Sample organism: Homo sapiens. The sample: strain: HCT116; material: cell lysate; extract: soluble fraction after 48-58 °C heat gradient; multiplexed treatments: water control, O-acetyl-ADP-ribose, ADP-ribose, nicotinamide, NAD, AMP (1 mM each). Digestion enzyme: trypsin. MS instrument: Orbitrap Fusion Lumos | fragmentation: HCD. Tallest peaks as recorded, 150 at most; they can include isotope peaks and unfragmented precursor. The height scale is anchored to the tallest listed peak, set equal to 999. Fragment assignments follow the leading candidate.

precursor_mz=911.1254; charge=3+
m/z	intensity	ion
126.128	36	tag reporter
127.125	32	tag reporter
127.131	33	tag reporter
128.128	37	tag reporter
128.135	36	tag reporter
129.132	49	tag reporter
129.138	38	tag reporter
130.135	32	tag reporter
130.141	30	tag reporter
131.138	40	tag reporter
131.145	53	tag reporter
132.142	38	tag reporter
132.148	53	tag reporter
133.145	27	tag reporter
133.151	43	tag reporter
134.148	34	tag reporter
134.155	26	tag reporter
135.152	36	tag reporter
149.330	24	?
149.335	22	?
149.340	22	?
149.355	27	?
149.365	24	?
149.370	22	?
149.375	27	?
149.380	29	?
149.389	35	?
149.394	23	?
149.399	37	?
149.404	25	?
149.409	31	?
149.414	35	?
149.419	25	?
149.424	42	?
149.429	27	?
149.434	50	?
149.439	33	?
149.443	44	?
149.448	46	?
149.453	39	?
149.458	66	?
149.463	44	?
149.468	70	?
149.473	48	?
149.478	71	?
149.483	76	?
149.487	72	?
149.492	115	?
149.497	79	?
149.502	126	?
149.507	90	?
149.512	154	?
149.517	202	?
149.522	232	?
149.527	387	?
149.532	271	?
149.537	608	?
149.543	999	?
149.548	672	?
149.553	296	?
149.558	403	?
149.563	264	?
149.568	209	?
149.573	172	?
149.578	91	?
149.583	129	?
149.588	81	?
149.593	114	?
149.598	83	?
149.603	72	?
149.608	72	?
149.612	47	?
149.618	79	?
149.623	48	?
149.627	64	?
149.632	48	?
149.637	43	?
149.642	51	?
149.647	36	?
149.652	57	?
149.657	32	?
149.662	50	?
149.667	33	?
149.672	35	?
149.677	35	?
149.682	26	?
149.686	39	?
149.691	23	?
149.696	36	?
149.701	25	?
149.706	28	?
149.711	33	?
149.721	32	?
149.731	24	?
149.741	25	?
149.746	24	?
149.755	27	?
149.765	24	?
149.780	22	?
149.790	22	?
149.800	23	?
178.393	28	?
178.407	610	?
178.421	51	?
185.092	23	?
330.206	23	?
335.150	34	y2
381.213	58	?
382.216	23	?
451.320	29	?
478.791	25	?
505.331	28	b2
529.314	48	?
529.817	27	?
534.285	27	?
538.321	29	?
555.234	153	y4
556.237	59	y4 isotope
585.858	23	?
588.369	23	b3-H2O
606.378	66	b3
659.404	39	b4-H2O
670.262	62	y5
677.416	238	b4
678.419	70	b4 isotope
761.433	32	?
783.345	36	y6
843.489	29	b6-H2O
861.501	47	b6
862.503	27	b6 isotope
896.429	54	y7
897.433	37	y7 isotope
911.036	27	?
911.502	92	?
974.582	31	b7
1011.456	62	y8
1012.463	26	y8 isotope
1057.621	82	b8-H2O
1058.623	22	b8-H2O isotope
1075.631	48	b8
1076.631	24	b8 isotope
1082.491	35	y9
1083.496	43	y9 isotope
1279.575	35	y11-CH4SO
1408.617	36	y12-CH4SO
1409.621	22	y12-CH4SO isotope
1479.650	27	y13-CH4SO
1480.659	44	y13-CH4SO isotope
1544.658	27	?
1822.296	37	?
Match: (tmtpro)-TVTAPSLTIAENM(ox)ADLIDGYC(cam)R
ID confidence: 90%
Precursor error: +0.5 ppm
Share of listed intensity explained: 19%
Bond coverage: 13 of 21
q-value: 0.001
Protein: Focal adhesion kinase 1 (PTK2, Q05397)
Residues: 328-349
Cleavage: one end was not made by the enzyme